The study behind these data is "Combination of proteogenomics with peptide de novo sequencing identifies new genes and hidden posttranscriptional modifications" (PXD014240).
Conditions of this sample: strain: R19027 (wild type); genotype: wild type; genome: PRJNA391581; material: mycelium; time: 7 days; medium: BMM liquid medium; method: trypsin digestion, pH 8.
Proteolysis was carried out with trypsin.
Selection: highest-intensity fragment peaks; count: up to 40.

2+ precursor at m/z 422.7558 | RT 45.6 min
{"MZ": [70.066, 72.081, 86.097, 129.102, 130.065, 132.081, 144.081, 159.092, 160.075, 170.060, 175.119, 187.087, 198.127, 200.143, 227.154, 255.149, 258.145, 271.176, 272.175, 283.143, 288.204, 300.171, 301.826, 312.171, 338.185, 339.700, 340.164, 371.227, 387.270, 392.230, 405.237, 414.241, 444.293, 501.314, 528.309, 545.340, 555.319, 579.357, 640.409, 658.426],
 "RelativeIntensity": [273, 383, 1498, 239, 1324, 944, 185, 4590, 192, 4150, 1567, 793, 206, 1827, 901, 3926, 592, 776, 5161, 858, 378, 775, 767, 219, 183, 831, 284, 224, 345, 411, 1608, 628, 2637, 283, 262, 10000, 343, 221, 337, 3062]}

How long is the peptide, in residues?
Residues: 7.

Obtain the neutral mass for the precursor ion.
Applying (m/z − 1.00728) × 2 yields 843.497 Da.

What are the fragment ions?
y1+ +R 175.12; y2+ +I 288.20; y3+ +V 387.27; y4+ +G 444.29; y5+ +T 545.34; y6+ +L 658.43; b2+ +WL 300.17; y2-NH3+ 271.18; y5-NH3+ 528.31; y6-H2O+ 640.41; a2+ 272.18; prec-NH3++ 414.24; int TGV 258.15; int LTGV 371.23; imm(V) 72.08; imm(L/I) 86.10; imm(W) 159.09

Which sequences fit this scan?
WLTGVIR
P(correct): 0.99